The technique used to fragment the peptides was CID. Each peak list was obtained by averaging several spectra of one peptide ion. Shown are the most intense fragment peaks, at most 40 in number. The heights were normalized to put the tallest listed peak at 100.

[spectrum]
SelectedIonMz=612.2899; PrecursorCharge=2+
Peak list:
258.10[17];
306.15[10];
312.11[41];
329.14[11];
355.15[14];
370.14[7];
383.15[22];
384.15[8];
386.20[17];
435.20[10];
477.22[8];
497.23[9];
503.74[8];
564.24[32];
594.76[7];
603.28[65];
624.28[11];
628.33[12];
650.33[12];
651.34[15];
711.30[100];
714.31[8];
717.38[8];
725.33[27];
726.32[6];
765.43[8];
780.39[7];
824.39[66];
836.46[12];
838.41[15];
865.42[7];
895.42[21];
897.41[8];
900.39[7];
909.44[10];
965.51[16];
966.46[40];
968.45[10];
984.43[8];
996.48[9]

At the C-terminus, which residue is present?
R, that is, arginine.

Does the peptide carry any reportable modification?
No, none.

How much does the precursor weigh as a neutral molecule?
1222.565 Da, which is the difference m/z − 1.00728 multiplied by 2.

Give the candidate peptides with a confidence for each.
1) QEAALFEEMR: 0.99

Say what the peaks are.
306.15: y2+ | 435.20: y3+ | 564.24: y4+ | 711.30: y5+ | 824.39: y6+ | 895.42: y7+ | 966.46: y8+ | 258.10: b2+ | 329.14: b3+ | 312.11: b3-NH3+ | 383.15: b4-NH3+ | 900.39: b8-H2O+ | 603.28: prec-H2O++ | 384.15: b4-NH3+ isotope

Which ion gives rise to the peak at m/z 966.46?
mz=966.46; ion=y8+; description=the last 8 residues (AALFEEMR), charge 1+

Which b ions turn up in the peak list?
b2 and b3.